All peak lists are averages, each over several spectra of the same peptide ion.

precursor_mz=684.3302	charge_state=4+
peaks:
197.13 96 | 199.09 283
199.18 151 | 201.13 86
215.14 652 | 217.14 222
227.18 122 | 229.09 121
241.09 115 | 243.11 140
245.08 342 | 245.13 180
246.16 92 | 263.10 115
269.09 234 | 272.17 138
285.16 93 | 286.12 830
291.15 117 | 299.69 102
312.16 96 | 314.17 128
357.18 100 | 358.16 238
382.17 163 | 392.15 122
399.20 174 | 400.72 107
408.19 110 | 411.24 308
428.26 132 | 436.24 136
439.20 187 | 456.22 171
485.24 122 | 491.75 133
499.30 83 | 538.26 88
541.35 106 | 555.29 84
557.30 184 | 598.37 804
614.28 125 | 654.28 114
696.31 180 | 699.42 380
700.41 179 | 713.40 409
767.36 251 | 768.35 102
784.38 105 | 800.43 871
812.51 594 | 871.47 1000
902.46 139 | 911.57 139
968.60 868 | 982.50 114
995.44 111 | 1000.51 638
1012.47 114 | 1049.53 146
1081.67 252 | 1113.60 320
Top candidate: IENQEGLNNFDEILEASDGIMVARG 60%
Fragment annotation:
* 357.18 = b3
* 485.24 = b4
* 614.28 = b5
* 784.38 = b7
* 1012.47 = b9
* 400.72 = y8-H2O²⁺
* 654.28 = b6-NH3
* 767.36 = b7-NH3
* 995.44 = b9-NH3
* 215.14 = a2
* 768.35 = b7-NH3 M+1

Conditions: Sampled organism(s): Escherichia coli. For these spectra the fragmentation method was HCD.